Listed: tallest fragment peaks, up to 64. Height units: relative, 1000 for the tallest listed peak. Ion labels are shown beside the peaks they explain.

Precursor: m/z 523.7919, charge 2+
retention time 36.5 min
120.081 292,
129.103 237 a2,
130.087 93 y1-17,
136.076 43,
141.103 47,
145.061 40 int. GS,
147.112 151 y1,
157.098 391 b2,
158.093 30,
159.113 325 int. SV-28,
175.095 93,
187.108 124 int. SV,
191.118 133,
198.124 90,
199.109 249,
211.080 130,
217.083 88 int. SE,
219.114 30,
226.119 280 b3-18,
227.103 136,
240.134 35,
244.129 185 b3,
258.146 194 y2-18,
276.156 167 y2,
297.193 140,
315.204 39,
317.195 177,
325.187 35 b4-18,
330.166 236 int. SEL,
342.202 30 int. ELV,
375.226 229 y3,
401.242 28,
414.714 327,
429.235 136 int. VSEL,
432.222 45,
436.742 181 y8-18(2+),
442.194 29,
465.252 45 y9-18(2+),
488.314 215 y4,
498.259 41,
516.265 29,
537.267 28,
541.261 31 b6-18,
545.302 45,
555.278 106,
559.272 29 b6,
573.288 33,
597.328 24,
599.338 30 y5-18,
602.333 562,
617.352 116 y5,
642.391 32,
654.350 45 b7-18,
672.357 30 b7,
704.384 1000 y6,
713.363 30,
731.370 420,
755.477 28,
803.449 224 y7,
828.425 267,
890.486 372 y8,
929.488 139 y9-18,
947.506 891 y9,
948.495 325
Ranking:
  VGSVSELVEK: 0.99
PTMs: none
Molecular formula: C45H79N11O17
Calculated monoisotopic mass: 1045.5655 Da
Mass error: +3.5 ppm
Backbone bonds with an ion: 9 of 9
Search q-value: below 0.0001
From protein: Electron transfer flavoprotein subunit beta (etfB, Q57AT3)
Observed mass: 1045.569 Da
Order not fixed by the main ion series: none
Likely also present: FAPEGLDAAR (2+, m/z 523.77): 219.114 [b2], 317.195 [y3], 432.222 [y4], 545.302 [y5], 731.370 [y7], 828.425 [y8]

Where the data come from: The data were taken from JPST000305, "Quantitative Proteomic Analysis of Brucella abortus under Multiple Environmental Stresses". The sample was prepared from Brucella abortus. Experimental condition: strain: 104-M; material: cells. Proteins were proteolysed with trypsin. The mass spectrometer used for acquisition was Q Exactive.